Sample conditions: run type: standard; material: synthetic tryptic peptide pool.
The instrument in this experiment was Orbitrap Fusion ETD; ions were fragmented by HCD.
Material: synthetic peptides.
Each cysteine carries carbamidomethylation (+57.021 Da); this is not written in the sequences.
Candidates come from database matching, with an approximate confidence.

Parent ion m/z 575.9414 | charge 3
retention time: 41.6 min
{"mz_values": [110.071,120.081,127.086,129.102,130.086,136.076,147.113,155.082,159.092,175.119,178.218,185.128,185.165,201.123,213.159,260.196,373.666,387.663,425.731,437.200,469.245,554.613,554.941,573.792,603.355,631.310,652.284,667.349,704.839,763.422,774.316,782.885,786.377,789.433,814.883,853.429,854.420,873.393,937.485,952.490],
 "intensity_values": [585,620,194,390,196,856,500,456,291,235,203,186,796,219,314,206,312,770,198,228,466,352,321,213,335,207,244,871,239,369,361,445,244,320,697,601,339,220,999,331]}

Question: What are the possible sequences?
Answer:
1. PGYFDGHVWPM(ox)YLK	0.99

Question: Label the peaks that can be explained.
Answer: 110.071 immonium H | 120.081 immonium F | 127.086 a2+ | 129.102 y1-H2O+ | 130.086 y1-NH3+ | 136.076 immonium Y | 147.113 y1+ | 155.082 b2+ | 159.092 immonium W | 260.196 y2+ | 387.663 b7++ | 437.200 b8++ | 554.613 precursor-CH4SO+++ | 554.941 precursor-CH4SO+++ isotope | 573.792 y9++ | 603.355 y5-CH4SO+ | 631.310 y10++ | 652.284 b11++ | 667.349 y5+ | 704.839 y11++ | 774.316 b7+ | 782.885 y13-CH4SO++ | 786.377 y12++ | 789.433 y6-CH4SO+ | 814.883 y13++ | 853.429 y6+ | 854.420 y6+ isotope | 873.393 b8+ | 952.490 y7+

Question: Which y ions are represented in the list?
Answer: y1, y2, y5, y6, y7, y9, y10, y11, y12 and y13.

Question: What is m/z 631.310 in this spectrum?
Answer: You are looking at y10++ at m/z 631.310, which corresponds to the last 10 residues (DGHVWPMYLK), charge 2+.

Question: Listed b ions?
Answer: b2, b7, b8 and b11.